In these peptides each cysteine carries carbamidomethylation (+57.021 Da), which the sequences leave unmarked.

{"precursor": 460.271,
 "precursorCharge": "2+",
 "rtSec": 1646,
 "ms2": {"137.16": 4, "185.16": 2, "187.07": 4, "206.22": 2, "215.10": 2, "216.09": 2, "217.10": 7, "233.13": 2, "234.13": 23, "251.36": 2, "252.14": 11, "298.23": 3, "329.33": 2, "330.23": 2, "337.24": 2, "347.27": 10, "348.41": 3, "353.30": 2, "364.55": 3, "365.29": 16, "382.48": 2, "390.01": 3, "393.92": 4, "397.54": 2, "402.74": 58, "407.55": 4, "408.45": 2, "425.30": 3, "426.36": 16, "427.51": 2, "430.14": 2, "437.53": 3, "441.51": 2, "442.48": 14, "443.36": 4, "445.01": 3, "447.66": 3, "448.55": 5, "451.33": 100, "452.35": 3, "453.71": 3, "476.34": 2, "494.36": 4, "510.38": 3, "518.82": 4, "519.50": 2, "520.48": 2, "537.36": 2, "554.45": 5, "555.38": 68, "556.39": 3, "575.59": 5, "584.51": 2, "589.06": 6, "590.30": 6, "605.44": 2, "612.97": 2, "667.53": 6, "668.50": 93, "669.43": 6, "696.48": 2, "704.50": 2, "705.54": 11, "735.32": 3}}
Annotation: 185.16 y1 | 298.23 y2 | 426.36 y3 | 555.38 y4 | 668.50 y5 | 402.74 y6++ | 252.14 b2 | 365.29 b3 | 494.36 b4 | 234.13 b2-H2O | 347.27 b3-H2O | 476.34 b4-H2O | 337.24 a3 | 451.33 parent-H2O++ | 427.51 y3 iso1 | 556.39 y4 iso1 | 669.43 y5 iso1
Proposed peptide: DK[Label:13C(6)15N(2)]IEQLR[Label:13C(6)15N(4)]
Posterior probability: 98%
Formula: C26[13C]12H68N6[15N]6O13; Share of listed intensity explained: 73%; Protein: ATP synthase subunit delta (atpH, A6QIV0); Protein positions: 38-44; Organism: Staphylococcus aureus; Neutral mass: 918.527 Da

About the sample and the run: Taxon: Staphylococcus aureus subsp. aureus str. Newman. The proteins were cleaved with trypsin. Ions fragmented via CID. Fragment m/z values are accurate only to about 0.5.